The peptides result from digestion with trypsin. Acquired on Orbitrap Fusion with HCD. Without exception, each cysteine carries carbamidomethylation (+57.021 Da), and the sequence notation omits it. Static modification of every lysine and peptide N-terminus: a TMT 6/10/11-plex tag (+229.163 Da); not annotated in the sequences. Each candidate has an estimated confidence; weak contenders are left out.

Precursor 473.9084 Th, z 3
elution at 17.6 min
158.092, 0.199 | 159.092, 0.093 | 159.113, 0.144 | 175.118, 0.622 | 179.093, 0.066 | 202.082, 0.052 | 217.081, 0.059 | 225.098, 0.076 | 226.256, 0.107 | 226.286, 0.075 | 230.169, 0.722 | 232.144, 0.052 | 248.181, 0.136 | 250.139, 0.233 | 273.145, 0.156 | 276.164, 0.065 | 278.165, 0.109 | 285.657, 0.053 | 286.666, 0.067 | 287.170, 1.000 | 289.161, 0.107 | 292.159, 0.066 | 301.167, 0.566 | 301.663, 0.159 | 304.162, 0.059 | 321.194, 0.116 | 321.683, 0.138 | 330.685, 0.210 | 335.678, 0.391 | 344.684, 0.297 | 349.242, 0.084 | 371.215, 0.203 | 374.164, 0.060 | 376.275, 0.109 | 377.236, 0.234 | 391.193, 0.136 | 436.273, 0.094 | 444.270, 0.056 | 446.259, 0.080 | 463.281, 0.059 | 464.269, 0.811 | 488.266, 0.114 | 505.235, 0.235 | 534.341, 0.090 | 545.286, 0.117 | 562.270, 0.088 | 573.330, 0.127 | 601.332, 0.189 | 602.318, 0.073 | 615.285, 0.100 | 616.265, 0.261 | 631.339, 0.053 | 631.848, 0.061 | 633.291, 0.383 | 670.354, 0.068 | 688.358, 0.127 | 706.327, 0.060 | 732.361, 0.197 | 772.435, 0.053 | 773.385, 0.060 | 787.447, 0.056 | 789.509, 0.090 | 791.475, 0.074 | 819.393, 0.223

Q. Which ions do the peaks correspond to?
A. 175.118 is y1 +R; 304.162 is y2 +E; 391.193 is y3 +S; 505.235 is y4 +N; 633.291 is y5 +Q; 732.361 is y6 +V; 819.393 is y7 +S; 377.236 is b1 +F; 464.269 is b2 +S; 601.332 is b3 +H; 301.167 is b3++; 688.358 is b4 +S; 344.684 is b4++; 158.092 is y1-NH3; 374.164 is y3-NH3; 615.285 is y5-H2O; 616.265 is y5-NH3; 446.259 is b2-H2O; 292.159 is b3-H2O++; 670.354 is b4-H2O; 335.678 is b4-H2O++; 349.242 is a1; 436.273 is a2; 573.330 is a3; 202.082 is int(NS); 217.081 is int(SE); 225.098 is int(SH); 230.169 is tag ion

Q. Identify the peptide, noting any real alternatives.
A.
1. FSHSVQNSER (firm, 99%)

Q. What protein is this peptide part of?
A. Late secretory pathway protein AVL9 homolog (AVL9, Q8NBF6), residues 579 to 588.

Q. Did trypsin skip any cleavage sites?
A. None present.

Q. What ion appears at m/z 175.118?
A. m/z 175.118 is identified as y1, representing the last residue (R), charge 1+.

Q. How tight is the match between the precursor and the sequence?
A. Calculated m/z 473.9108 implies an error of -5.0 ppm.